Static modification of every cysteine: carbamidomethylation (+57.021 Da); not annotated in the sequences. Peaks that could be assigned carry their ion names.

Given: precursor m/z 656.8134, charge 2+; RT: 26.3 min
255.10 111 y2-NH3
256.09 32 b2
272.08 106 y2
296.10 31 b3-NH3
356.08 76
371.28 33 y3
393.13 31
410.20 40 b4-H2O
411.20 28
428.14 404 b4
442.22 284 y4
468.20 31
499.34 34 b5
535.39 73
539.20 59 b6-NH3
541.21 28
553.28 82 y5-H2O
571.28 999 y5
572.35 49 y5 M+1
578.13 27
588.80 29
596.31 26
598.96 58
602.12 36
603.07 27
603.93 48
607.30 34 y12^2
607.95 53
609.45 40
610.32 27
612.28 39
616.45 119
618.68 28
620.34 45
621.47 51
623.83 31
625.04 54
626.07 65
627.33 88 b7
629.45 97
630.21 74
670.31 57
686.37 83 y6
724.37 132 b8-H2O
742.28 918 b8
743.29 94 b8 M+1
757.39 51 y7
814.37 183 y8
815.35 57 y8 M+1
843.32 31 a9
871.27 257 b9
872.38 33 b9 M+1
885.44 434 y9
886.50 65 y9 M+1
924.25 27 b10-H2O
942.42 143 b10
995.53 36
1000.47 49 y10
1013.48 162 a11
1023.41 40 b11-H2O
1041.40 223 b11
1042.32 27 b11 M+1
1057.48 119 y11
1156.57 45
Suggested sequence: [Formyl]-ARGDAGADEAVPR (high)
Mods: formylation on the N-terminus | Chemical formula: C52H85N19O21 | Calculated monoisotopic mass: 1311.6167 Da | Share of listed intensity explained: 80% | Bonds covered: 11 of 12 | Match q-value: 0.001 | Measured neutral mass: 1311.612 Da

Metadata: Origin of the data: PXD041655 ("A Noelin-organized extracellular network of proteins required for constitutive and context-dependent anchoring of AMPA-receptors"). Species in the dataset: Mus musculus and Rattus norvegicus. Sample details: method: Orbitrap Elite, nanoLC-MS/MS, CID top-10, positive; genotype: wild type; treatment: affinity purification with anti-GluA1-4 antibody mix. Cleaved with trypsin. The spectra were recorded with CID fragmentation. Fragment tolerance: 0.5 m/z.